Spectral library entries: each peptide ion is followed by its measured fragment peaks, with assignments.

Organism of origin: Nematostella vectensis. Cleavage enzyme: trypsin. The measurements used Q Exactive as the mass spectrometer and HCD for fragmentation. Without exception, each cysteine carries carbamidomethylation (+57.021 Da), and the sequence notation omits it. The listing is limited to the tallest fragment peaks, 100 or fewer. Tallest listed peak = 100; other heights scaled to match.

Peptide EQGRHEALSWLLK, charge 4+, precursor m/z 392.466
110.0716 19 Imm-H
120.0810 15
129.0658 8
129.1024 49 y1-H2O
130.0652 32
130.0863 40 y1-NH3
132.0808 15
136.0757 11
147.1127 62 y1
149.0233 22
159.0917 81 Imm-W
167.0343 4
169.0759 4
170.0602 13
173.1284 17
175.1189 6
183.1130 3
183.1492 4
185.1649 64
187.0864 9
187.1440 5 y3++
197.1279 5
198.1280 3
199.1804 21
200.1393 8
201.1231 7
209.1035 3
211.0879 5
213.1597 24
227.1749 7
228.1126 3
228.1344 10
232.1405 9
240.0970 5 b2-H2O
242.1861 7 y2-H2O
246.1234 5
251.1487 4
258.1227 3
258.1455 4
260.1969 39 y2
271.6697 5 y4-NH3++
274.1180 6
276.1554 3
277.6573 5
281.6455 9
295.6435 7 b5-H2O++
300.1700 3
327.2034 10
328.2004 4
329.1605 4
336.6993 11
345.2243 20
346.1671 12
358.4495 6
360.1643 35 b6-H2O++
362.4608 7
362.7076 3
369.1684 9 b6++
373.2804 27 y3
377.5219 6
383.5240 16
390.6912 6
395.6830 53 b7-H2O++
403.5775 4
404.6882 31 b7++
438.2264 7
440.5851 8
447.2311 7
452.2248 8 b8-H2O++
453.2198 4 b4-H2O
458.3081 15
461.2293 12 b8++
466.7452 6
486.7357 16
495.7414 18 b9-H2O++
504.7462 9 b9++
510.3387 3
516.2814 3
524.2555 4
555.3267 9
559.3622 5 y4
566.7856 4
572.3513 100
588.7811 4 b10-H2O++
590.2784 6 b5-H2O
637.3420 5
646.3900 3 y5
656.3320 4
668.4083 3
672.3922 9
675.3654 4
685.4351 20
696.4031 3
697.3303 3
719.3223 3 b6-H2O
750.4245 5
790.3622 5 b7-H2O
808.3714 5 b7
990.4763 6 b9-H2O
1008.4878 3 b9
Probability: 0.99

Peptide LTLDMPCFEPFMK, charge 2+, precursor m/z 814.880
116.0706 3
117.2754 4
120.0809 36 Imm-F
129.1023 32 y1-H2O
130.0658 3
130.0863 14 y1-NH3
133.5766 3
136.0757 73
141.0665 4
142.1227 14
147.1125 18 y1
152.1070 5
159.0916 7
169.1331 3
175.1185 17
181.0974 28
183.1495 4
185.1649 5
186.0860 4
187.1440 41 a2
197.1284 23 b2-H2O
199.1800 5
200.1384 3
211.1443 6
213.1593 4
214.1540 4
215.1385 52 b2
216.0974 6
218.1494 8
221.1289 14
226.1186 6
227.1015 16
229.1177 5
240.0978 6
242.1494 14
243.1329 5
245.1291 13
257.1237 6
258.0906 22
275.1020 19
278.1535 16 y2
292.1290 98
299.1347 4
310.2115 8 b3-H2O
324.2276 6
330.1659 38 internal TLD
331.2327 6
346.1785 3
353.1817 8
357.1602 4
360.1581 8 internal LDM
370.2091 6
374.1685 4 internal FEP
376.1714 4 internal PFM
403.1594 4
405.1610 7 internal PCF
405.2130 23
425.2354 4 b4-H2O
443.1947 13
443.2503 34 b4
444.2422 3
481.2634 4
498.2941 8
499.2863 6
522.2744 73 y4
528.2339 24 y8++
533.2727 5
534.2032 16 internal PCFE
537.3074 4
541.3699 60
556.2748 5 b5-H2O
593.7579 4 y9++
651.3174 19 y5
672.4091 21
695.3273 5
711.3450 5
721.3352 5
727.3477 4
774.4151 4
785.4965 18
798.4029 29
856.3911 6
856.5345 43
857.3915 15
921.4730 4
945.4801 7
946.5015 4
959.4571 3
969.6161 23
1006.4822 5
1055.4674 100 y8
1097.6686 28
1186.5070 13 y9
1187.4911 5
1208.7045 6
1225.7375 13
1301.5300 21 y10
1338.8097 20
1414.6023 6 y11
1415.6329 6
Probability: 0.99